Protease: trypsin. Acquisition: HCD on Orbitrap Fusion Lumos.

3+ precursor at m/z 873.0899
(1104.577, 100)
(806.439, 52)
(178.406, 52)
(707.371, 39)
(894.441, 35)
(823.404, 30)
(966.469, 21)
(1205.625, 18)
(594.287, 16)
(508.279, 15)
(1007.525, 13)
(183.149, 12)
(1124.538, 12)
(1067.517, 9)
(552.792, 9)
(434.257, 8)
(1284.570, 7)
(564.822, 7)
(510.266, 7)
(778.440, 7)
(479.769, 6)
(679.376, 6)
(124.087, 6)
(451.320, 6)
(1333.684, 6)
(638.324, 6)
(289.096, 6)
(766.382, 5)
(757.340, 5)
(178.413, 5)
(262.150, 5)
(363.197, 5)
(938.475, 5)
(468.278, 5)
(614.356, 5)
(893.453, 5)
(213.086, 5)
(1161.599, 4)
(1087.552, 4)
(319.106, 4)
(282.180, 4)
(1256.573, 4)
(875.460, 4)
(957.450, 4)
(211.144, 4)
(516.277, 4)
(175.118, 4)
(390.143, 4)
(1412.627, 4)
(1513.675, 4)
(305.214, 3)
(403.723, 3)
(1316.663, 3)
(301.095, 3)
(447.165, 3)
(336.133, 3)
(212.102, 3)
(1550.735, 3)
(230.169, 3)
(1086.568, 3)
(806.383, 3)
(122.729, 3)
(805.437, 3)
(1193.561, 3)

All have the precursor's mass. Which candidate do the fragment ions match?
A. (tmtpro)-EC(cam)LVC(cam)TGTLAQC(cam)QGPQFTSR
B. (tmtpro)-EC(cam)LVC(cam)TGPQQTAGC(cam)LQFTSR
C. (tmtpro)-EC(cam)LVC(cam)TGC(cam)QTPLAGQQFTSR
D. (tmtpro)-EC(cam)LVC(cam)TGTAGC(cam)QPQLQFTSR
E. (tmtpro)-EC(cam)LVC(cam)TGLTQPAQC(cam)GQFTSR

Choice C ((tmtpro)-EC(cam)LVC(cam)TGC(cam)QTPLAGQQFTSR).

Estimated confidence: 0.99
Peak identities:
| m/z | ion |
|---|---|
| 1104.577 | y10 |
| 806.439 | b4 |
| 707.371 | b3 |
| 894.441 | y8 |
| 823.404 | y7 |
| 966.469 | b5 |
| 1205.625 | y11 |
| 594.287 | b2 |
| 1007.525 | y9 |
| 183.149 | internal-PL-CO |
| 1124.538 | b7 |
| 1067.517 | b6 |
| 552.792 | y10++ |
| 434.257 | b1 |
| 1284.570 | b8 |
| 510.266 | y4 |
| 778.440 | a4 |
| 679.376 | a3 |
| 1333.684 | y12 |
| 638.324 | y5 |
| 289.096 | internal-C(cam)Q |
| 766.382 | y6 |
| 262.150 | y2 |
| 363.197 | y3 |
| 938.475 | a5 |
| 1087.552 | y10-NH3 |
| 319.106 | internal-C(cam)TG |
| 282.180 | internal-PLA |
| 1256.573 | a8 |
| 211.144 | internal-PL |
| 175.118 | y1 |
| 390.143 | internal-C(cam)QT |
| 1412.627 | b9 |
| 1513.675 | b10 |
| 305.214 | intact tag |
| 1316.663 | y12-NH3 |
| 301.095 | internal-C(cam)TG-H2O |
| 447.165 | internal-TGC(cam)Q |
| 1550.735 | y14 |
| 1086.568 | y10-H2O |
| 806.383 | y7-NH3 |